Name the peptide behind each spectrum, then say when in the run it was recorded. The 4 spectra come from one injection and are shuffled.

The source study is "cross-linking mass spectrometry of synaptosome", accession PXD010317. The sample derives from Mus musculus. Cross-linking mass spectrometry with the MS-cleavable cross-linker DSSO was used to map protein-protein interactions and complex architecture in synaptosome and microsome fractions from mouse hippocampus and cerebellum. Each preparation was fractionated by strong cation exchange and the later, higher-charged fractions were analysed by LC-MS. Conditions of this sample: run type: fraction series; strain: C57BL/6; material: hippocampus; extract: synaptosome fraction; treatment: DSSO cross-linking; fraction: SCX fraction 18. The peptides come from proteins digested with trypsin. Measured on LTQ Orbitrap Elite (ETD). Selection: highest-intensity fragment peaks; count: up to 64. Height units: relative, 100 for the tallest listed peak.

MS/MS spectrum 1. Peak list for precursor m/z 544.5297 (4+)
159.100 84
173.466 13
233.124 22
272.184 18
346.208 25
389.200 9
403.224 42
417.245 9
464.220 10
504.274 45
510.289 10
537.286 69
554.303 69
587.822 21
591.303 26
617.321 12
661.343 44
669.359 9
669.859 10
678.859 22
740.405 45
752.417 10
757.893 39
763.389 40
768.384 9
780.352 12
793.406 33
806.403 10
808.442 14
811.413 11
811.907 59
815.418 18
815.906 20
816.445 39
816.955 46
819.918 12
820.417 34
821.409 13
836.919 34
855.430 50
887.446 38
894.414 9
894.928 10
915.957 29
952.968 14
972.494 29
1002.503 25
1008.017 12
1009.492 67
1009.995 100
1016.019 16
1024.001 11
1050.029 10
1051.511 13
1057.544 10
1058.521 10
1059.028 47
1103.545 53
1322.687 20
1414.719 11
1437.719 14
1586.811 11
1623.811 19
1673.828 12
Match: QSLAHSVDFTRPGTASTMLR
Certainty: 99%
Peak annotations:
* 159.100 = z(1)
* 272.184 = z(2)
* 403.224 = z(3)
* 504.274 = z(4)
* 591.303 = z(5)
* 763.389 = z(7)
* 820.417 = z(8)
* 537.286 = z(10)++
* 661.343 = z(12)++
* 768.384 = z(14)++
* 811.907 = z(15)++
* 915.957 = z(17)++
* 972.494 = z(18)++
* 1016.019 = z(19)++
* 233.124 = c(2)
* 346.208 = c(3)
* 417.245 = c(4)
* 554.303 = c(5)
* 740.405 = c(7)
* 855.430 = c(8)
* 1002.503 = c(9)
* 1103.545 = c(10)
* 678.859 = c(12)++
* 757.893 = c(14)++
* 793.406 = c(15)++
* 836.919 = c(16)++
* 887.446 = c(17)++
* 952.968 = c(18)++
* 1322.687 = z(12)+H
* 1437.719 = z(13)+H
* 1623.811 = z(15)+H
Recorded at 90.1 min

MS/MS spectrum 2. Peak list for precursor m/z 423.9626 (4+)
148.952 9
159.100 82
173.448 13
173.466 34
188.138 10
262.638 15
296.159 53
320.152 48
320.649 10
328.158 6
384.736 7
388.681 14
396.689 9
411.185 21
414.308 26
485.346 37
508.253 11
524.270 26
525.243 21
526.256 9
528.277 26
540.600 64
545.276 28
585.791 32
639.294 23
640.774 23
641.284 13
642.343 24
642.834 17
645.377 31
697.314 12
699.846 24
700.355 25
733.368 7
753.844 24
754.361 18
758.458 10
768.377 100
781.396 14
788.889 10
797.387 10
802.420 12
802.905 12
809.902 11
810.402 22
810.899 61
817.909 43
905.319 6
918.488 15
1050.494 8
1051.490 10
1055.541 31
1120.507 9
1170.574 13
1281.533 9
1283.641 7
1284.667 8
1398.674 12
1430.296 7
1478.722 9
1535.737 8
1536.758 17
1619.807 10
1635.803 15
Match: GLLIAC[Carbamidomethyl]LC[Carbamidomethyl]HDLDHR
Certainty: 99%
Peak annotations:
* 1635.803 = y(13)
* 159.100 = z(1)
* 296.159 = z(2)
* 411.185 = z(3)
* 524.270 = z(4)
* 262.638 = z(4)++
* 639.294 = z(5)
* 320.152 = z(5)++
* 388.681 = z(6)++
* 525.243 = z(8)++
* 640.774 = z(10)++
* 697.314 = z(11)++
* 1619.807 = z(13)
* 810.402 = z(13)++
* 540.600 = z(13)+++
* 188.138 = c(2)
* 414.308 = c(4)
* 485.346 = c(5)
* 645.377 = c(6)
* 758.458 = c(7)
* 918.488 = c(8)
* 1055.541 = c(9)
* 528.277 = c(9)++
* 1170.574 = c(10)
* 585.791 = c(10)++
* 1283.641 = c(11)
* 1398.674 = c(12)
* 699.846 = c(12)++
* 1535.737 = c(13)
* 768.377 = c(13)++
Recorded at 117.5 min

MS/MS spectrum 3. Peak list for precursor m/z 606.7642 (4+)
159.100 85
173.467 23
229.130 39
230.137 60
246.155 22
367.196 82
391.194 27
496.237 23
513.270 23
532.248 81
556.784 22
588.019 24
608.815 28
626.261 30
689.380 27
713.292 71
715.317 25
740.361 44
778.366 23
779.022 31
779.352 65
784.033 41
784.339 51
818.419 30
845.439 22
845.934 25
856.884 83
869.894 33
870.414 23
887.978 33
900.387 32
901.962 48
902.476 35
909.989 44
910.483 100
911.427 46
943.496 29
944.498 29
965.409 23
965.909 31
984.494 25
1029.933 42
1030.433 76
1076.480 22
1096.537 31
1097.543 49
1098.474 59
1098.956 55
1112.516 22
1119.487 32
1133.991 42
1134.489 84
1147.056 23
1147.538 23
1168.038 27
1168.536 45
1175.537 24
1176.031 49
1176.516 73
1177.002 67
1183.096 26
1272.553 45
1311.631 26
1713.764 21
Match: GDIYC[Carbamidomethyl]SDPALYC[Carbamidomethyl]PDEREHAR
Certainty: 99%
Peak annotations:
* 246.155 = y(2)
* 159.100 = z(1)
* 230.137 = z(2)
* 367.196 = z(3)
* 496.237 = z(4)
* 391.194 = z(6)++
* 715.317 = z(11)++
* 856.884 = z(14)++
* 900.387 = z(15)++
* 784.339 = z(19)+++
* 626.261 = c(5)
* 713.292 = c(6)
* 1272.553 = c(11)
* 965.409 = c(16)++
* 1029.933 = c(17)++
* 1098.474 = c(18)++
* 1133.991 = c(19)++
* 1713.764 = z(14)+H
* 965.909 = c(16)++ isotope
* 1030.433 = c(17)++ isotope
* 1134.489 = c(19)++ isotope
Recorded at 76.5 min

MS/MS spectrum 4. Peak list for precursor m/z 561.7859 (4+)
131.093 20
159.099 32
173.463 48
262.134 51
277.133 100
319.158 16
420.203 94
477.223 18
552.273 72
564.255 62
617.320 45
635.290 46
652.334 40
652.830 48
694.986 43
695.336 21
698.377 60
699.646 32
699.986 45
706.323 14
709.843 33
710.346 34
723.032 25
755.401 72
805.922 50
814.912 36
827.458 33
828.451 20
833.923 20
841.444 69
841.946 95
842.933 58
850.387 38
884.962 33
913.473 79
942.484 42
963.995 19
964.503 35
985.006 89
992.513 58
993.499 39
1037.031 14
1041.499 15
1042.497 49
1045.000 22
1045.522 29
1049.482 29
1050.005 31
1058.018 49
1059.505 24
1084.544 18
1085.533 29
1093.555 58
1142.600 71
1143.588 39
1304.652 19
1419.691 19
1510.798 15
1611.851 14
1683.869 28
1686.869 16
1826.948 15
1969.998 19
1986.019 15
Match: MQRPSLPDLSRPNTASGTGMK
Certainty: 99%
Peak annotations:
* 131.093 = z(1)
* 262.134 = z(2)
* 319.158 = z(3)
* 420.203 = z(4)
* 477.223 = z(5)
* 564.255 = z(6)
* 635.290 = z(7)
* 850.387 = z(9)
* 552.273 = z(11)++
* 652.334 = z(13)++
* 709.843 = z(14)++
* 814.912 = z(16)++
* 985.006 = z(19)++
* 277.133 = c(2)
* 617.320 = c(5)
* 827.458 = c(7)
* 942.484 = c(8)
* 1142.600 = c(10)
* 698.377 = c(12)++
* 755.401 = c(13)++
* 805.922 = c(14)++
* 841.444 = c(15)++
* 884.962 = c(16)++
* 913.473 = c(17)++
* 963.995 = c(18)++
* 992.513 = c(19)++
* 1058.018 = c(20)++
* 1419.691 = z(14)+H
* 652.830 = z(13)++ isotope
* 710.346 = z(14)++ isotope
* 841.946 = c(15)++ isotope
* 964.503 = c(18)++ isotope
Recorded at 81.5 min